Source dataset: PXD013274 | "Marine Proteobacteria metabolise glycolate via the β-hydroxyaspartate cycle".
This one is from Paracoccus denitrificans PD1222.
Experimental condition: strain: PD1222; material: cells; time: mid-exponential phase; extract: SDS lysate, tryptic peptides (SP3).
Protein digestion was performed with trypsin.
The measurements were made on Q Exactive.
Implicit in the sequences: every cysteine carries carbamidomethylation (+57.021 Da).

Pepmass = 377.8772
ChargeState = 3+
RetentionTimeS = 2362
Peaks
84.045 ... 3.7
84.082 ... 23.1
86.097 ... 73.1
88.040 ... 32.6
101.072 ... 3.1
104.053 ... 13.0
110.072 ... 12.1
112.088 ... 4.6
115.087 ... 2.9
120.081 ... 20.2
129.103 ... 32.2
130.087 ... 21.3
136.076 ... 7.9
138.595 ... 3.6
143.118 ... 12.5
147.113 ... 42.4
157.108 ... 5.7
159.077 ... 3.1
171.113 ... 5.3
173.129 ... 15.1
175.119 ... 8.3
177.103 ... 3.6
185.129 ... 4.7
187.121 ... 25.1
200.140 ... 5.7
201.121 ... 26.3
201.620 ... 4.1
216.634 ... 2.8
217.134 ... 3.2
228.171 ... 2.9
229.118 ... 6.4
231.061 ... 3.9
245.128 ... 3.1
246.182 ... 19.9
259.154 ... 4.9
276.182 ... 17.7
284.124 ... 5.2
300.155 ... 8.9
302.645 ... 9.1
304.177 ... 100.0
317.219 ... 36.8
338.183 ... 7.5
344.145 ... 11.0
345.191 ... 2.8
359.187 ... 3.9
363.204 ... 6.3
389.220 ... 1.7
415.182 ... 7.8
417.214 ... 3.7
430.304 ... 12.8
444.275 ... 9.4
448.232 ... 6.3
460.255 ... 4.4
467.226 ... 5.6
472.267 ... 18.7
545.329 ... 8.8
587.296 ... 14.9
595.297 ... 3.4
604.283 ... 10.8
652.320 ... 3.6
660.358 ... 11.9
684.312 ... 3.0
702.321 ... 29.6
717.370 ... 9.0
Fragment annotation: 147.113 [y1], 246.182 [y2], 317.219 [y3], 430.304 [y4], 545.329 [y5], 660.358 [y6], 304.177 [b2], 201.121 [b3(2+)], 472.267 [b4], 587.296 [b5], 702.321 [b6], 129.103 [y1-18], 130.087 [y1-17], 228.171 [y2-18], 684.312 [b6-18], 276.182 [a2], 444.275 [a4], 143.118 [AV-28 internal], 171.113 [AV internal], 185.129 [IA internal], 217.134 [FP-28 internal], 229.118 [DI internal], 231.061 [DD internal], 245.128 [FP internal], 284.124 [PAD internal], 300.155 [DIA internal], 344.145 [DDI internal], 415.182 [ADDI internal], 84.082 [imm. K-17], 86.097 [imm. L/I], 88.040 [imm. D], 112.088 [imm. R-17], 120.081 [imm. F]
Interpretation: RFPADDIAVK, 99%
Mods: none
Formula: C51H82N14O15
Theoretical neutral mass: 1130.6084 Da
Precursor error: +1.2 ppm
Intensity explained: 76%
Bond coverage: 8 of 9
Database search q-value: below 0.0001
Protein: Periplasmic binding protein (Pden_1362, A1B1R9)
Position in protein: 274-283